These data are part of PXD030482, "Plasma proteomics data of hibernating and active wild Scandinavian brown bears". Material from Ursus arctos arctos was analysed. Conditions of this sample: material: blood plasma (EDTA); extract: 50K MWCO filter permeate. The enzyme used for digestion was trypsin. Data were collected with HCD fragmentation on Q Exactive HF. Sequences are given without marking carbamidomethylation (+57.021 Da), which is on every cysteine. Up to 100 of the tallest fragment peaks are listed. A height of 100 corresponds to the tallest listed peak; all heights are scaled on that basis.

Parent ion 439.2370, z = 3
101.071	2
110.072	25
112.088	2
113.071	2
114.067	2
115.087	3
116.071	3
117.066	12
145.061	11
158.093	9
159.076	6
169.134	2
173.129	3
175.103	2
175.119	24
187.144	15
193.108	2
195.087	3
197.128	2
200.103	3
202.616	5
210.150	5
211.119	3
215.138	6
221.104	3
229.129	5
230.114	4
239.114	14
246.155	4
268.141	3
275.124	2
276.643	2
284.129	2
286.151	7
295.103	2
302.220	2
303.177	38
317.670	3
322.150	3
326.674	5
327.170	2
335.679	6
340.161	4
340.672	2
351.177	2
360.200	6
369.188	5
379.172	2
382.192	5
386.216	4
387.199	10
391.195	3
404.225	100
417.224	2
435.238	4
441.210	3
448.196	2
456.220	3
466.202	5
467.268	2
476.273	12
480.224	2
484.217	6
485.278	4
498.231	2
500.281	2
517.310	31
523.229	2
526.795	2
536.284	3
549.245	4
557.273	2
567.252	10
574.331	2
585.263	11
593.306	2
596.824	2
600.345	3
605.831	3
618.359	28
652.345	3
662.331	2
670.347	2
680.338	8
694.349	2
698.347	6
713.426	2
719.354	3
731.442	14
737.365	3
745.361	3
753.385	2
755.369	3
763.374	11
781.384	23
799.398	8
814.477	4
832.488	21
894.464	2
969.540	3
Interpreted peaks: nothing assigned
Matches: unidentified